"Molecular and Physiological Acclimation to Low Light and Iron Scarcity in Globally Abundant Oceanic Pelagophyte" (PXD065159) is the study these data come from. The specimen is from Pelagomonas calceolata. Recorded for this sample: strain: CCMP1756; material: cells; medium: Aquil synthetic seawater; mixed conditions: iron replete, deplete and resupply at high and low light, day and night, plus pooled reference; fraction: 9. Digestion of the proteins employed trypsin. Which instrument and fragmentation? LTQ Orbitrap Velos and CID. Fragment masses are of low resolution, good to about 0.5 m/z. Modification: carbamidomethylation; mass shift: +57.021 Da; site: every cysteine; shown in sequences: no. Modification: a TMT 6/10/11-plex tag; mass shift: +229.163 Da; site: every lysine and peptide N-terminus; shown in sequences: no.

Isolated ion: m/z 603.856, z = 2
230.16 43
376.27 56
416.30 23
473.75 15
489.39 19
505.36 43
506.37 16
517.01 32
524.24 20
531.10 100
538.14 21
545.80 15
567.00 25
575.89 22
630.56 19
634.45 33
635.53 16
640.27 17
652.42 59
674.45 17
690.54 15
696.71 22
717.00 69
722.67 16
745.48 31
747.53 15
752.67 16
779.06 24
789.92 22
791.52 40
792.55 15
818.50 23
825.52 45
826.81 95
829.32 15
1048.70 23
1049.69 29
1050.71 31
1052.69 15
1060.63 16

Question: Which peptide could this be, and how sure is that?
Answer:
1. WTISTLTR [very strong]

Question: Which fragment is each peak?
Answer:
791.52,y7
416.30,b1
818.50,b5
489.39,a2
690.54,y6
792.55,y7 13C

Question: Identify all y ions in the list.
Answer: y6 and y7.

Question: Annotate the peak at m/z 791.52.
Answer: m/z 791.52: y7, the last 7 residues (TISTLTR), charge 1+.

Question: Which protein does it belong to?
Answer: Uncharacterized protein (PCAL00307_LOCUS16738, A0A7S4A262), residues 730 to 737.